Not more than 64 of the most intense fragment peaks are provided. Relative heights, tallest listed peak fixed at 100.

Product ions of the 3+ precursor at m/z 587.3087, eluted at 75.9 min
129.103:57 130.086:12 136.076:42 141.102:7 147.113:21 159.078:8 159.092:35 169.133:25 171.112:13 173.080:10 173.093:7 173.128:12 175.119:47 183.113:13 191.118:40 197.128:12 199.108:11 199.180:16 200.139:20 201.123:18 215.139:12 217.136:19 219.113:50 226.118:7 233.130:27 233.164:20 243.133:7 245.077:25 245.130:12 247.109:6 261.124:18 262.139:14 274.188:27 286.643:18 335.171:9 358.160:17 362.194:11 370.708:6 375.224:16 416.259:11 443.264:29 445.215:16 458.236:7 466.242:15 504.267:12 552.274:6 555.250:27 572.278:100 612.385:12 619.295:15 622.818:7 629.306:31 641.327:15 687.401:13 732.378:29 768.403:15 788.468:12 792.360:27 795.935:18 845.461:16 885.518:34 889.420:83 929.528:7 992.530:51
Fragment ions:
mz,ion
129.10,y1-H2O
130.09,y1-NH3
147.11,y1
183.11,b2-NH3
200.14,b2
262.14,y2
286.64,b6++
335.17,b7++
358.16,internal LDE
375.22,y3
458.24,b5
504.27,y4
555.25,b6-NH3
572.28,b6
619.30,y5
732.38,y6
768.40,b8
845.46,y7
992.53,y8
Proposed peptide: KAGSNNPVFLLDEIDK - 0.90
PTMs: none; Chemical formula: C78H126N20O26; Mass error: -6.2 ppm

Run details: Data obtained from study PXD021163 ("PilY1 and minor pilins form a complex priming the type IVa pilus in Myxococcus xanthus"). The sample was obtained from Myxococcus xanthus DK 1622. Sample conditions: strain: DK1622 derivative. Enzyme: trypsin. Spectra were acquired on Q Exactive.